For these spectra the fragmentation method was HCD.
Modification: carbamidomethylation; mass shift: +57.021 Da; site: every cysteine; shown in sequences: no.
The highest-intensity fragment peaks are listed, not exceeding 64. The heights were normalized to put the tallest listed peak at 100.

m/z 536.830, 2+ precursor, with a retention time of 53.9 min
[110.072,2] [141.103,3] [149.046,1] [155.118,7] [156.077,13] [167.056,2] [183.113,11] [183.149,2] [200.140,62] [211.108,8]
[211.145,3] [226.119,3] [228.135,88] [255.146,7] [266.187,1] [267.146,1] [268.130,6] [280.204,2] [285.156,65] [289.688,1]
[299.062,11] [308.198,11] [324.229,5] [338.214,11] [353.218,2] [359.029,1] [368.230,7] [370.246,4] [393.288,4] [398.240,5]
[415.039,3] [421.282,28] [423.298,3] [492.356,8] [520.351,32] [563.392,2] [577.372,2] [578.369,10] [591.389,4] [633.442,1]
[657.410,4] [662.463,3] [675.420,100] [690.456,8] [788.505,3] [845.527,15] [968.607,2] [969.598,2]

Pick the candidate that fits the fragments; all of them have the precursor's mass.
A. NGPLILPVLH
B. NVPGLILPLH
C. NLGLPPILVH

NLGLPPILVH, candidate C.

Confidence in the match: confident, 99%
Annotated peaks:
- 675.420: y6
- 228.135: b2
- 285.156: b3
- 200.140: a2
- 520.351: int PPILV
- 421.282: int LPPI
- 845.527: y8
- 156.077: y1
- 338.214: y6²⁺
- 308.198: int LPP
- 578.369: y5
- 211.108: b2-NH3
- 368.230: y3
- 255.146: y2
- 268.130: b3-NH3
- 324.229: int PIL
- 398.240: b4
- 370.246: a4
- 423.298: int PILV
- 788.505: y7
- 211.145: int LP
- 110.072: imm. H
- 183.149: int LP-CO
- 267.146: b3-H2O
- 289.688: y5²⁺